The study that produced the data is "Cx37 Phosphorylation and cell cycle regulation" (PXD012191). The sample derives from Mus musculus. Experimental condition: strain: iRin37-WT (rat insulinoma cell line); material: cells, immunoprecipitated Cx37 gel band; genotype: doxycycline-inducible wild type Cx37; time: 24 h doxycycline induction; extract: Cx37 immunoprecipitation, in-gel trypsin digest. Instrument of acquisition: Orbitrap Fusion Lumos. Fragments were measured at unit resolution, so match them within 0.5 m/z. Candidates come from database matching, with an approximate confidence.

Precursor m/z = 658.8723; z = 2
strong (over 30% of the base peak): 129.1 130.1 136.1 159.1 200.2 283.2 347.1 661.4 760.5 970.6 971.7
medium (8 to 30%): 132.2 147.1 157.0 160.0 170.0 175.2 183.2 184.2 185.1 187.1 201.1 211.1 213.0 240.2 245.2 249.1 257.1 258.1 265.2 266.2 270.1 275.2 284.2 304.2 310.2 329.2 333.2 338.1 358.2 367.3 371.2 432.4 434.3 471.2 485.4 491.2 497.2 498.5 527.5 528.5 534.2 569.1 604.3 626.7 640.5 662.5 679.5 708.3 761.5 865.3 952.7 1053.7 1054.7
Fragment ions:
970.6  y9
129.1  y1-H2O
200.2  b2
661.4  y6
971.7  y9 M+1
159.1  immonium W
760.5  y7
347.1  b3
333.2  y2
491.2  y4
434.3  y3
183.2  b2-NH3
761.5  y7 M+1
147.1  y1
604.3  y5
662.5  y6 M+1
329.2  b3-H2O
Leading candidate: AKM[Oxidation]PLVGLGTWK (prob. 0.50); alternatively AKM[Oxidation]PIVGLGTWK (prob. 0.50)
Leucine and isoleucine cannot be told apart here.